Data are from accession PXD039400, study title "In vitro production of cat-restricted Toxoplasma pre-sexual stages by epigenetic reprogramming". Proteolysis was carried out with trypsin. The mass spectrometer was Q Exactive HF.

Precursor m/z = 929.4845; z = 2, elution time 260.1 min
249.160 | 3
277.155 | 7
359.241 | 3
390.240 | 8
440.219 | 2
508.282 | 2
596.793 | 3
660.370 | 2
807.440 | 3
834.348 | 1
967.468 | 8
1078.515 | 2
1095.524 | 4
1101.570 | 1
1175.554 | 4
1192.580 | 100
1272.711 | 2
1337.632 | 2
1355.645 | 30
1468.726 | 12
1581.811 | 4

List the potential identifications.
LYLLYPQC[+57.0215]FSVDLAR
How sure: 0.99

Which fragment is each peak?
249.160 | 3 a(2)
277.155 | 7 b(2)
359.241 | 3 y(3)
390.240 | 8 b(3)
440.219 | 2 n/a
508.282 | 2 n/a
596.793 | 3 y(10)++
660.370 | 2 y(6)
807.440 | 3 y(7)
834.348 | 1 n/a
967.468 | 8 y(8)
1078.515 | 2 n/a
1095.524 | 4 y(9)
1101.570 | 1 n/a
1175.554 | 4 y(10)-NH3
1192.580 | 100 y(10)
1272.711 | 2 n/a
1337.632 | 2 y(11)-H2O
1355.645 | 30 y(11)
1468.726 | 12 y(12)
1581.811 | 4 y(13)